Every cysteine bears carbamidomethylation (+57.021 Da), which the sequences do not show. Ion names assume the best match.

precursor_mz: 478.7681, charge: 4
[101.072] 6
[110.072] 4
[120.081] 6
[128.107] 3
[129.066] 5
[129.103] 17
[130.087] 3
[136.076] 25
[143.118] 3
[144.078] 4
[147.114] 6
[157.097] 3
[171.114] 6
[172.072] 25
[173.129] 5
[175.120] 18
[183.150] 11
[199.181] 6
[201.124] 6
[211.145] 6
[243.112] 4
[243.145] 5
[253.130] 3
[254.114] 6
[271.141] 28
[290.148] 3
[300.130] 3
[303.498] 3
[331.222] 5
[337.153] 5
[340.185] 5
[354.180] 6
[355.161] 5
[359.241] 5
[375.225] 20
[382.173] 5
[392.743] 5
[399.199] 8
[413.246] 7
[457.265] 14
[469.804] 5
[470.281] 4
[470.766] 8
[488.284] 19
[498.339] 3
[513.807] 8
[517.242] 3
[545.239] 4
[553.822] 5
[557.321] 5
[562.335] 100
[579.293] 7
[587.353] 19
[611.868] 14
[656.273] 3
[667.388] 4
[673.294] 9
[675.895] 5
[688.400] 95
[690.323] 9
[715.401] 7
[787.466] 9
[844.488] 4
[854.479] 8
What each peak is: 175.120 y1 +R, 331.222 y2 +R, 557.321 y4 +PE, 392.743 y6++ +VK, 457.265 y7++ +E, 513.807 y8++ +I, 562.335 y9++ +P, 375.225 y9+++, 611.868 y10++ +V, 675.895 y11++ +Q, 157.097 b2 +VG, 399.199 b5 +GAN, 690.323 b7 +YQ, 553.822 y9-NH3++, 382.173 b5-NH3, 545.239 b6-NH3, 673.294 b7-NH3, 129.103 a2, 129.066 int. GA, 183.150 int. PI-CO, 211.145 int. PI, 243.112 int. GAN, 300.130 int. GGAN, 340.185 int. PIE, 101.072 immonium Q, 136.076 immonium Y
Leading candidate: VGGANYQVPIEVKPERR
Reliability: near certain, 99%
Competing matches: n/a
Modifications: none; Molecular formula: C84H138N26O25; Explained intensity: 48%; Observed mass: 1911.043 Da; Residues whose order the peaks leave open: V1-G2, G3-N5, V12-K13, P14-E15

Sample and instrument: The specimen is from Cohnella sp. Proteolysis was carried out with trypsin. Recorded with HCD fragmentation (instrument: Q Exactive HF).